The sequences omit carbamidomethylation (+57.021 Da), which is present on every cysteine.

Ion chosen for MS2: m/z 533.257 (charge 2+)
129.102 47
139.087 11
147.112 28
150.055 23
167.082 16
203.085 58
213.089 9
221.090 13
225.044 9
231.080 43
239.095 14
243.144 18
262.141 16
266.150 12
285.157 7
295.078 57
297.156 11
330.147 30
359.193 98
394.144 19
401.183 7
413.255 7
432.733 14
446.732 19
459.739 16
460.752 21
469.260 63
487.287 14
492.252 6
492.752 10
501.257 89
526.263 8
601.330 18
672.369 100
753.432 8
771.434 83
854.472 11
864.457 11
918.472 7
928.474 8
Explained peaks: y6 (672.369); y3 (359.193); p-CH4SO^2+ (501.257); y7 (771.434); b2 (295.078); y1-H2O (129.102); b2-CH4SO (231.080); b3-CH4SO (330.147); y1 (147.112); b3 (394.144); int(NK) (243.144); y5 (601.330); y8^2+ (459.739); y2 (262.141); y4 (487.287); y8-CH4SO (854.472); int(PD) (213.089); y7-H2O (753.432); int(VAN) (285.157); b4-CH4SO (401.183); y8 (918.472)
What it could be:
- M[Oxidation]M[Oxidation]VANKPDK (prob. 99%)
Mods: oxidation on M1 and oxidation on M2 | Formula: C43H76N12O15S2 | Calculated mass: 1064.4995 Da | Matched intensity: 68% | Bond coverage: 8 of 8 | Protein match: Sorting nexin-2 (SNX2, O60749) | Species: Homo sapiens | Precursor neutral mass: 1064.499 Da | Residues whose order the peaks leave open: none

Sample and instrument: Species of origin: Homo sapiens. Sample details: strain: ARPE-19; material: late endosomes; genotype: wild type. The protease used was trypsin. MS instrument: Q Exactive HF.